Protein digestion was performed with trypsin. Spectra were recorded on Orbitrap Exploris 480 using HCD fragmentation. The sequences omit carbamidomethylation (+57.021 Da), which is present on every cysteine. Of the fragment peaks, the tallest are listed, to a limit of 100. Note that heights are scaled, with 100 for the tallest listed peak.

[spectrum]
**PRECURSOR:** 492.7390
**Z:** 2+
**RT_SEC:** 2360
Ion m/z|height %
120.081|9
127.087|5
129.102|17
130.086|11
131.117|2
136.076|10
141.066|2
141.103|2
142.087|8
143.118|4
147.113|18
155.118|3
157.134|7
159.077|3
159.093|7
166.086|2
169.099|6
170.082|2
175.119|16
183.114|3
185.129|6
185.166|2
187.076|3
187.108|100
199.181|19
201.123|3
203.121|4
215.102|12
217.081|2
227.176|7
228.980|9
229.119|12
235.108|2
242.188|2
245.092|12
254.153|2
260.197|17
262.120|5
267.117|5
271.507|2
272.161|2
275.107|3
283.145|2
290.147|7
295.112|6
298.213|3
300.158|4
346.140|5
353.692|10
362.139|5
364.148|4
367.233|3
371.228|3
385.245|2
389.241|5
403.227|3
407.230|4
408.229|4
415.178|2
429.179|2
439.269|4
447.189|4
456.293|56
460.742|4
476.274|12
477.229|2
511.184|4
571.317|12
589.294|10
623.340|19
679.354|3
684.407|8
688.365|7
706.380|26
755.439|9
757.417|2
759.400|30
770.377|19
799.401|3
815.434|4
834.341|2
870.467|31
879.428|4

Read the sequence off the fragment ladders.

The precursor is at m/z 492.7390, its charge is 2+, and its neutral mass is 983.463 Da.

Start at 19.018 (water plus a proton) and follow the y series from the C-terminus:
y1 147.113: +128.095 = K
y2 260.197: +113.084 = L/I
y3 389.241: +129.044 = E
y4 476.274: +87.033 = S
y5 623.340: +147.066 = F
y6 770.377: +147.037 = M(+15.99)
Step from the final y ion to the whole peptide (MH+): 214.09 = perhaps D + V (order unknown)

For the b series, read from the N-terminus and start from a proton (1.007):
b2 215.102: +214.095 = perhaps D + V (order unknown)
b3 362.139: +147.037 = M(+15.99)

Result: (214.095 Da)M(+15.99)FSELK, incomplete where a mass is shown. Leu and Ile weigh the same, so both are written L.

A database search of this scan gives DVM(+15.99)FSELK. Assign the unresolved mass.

DV weighs 214.095, for the gap of 214.095.
Whole peptide: calculated 983.463 Da, measured 983.463.

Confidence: very strong, 99%
Matched peaks:
imm. F	120.081
y1-H2O	129.102
y1-NH3	130.086
y1	147.113
a2	187.108
b2	215.102
y2-H2O	242.188
y2	260.197
FSE-H2O internal	346.140
b3	362.139
FSE internal	364.148
y3-H2O	371.228
y3	389.241
precursor-CH4SO 2+	460.742
y4	476.274
M(+15.99)FSE internal	511.184
y5	623.340
y6-CH4SO	706.380
y6	770.377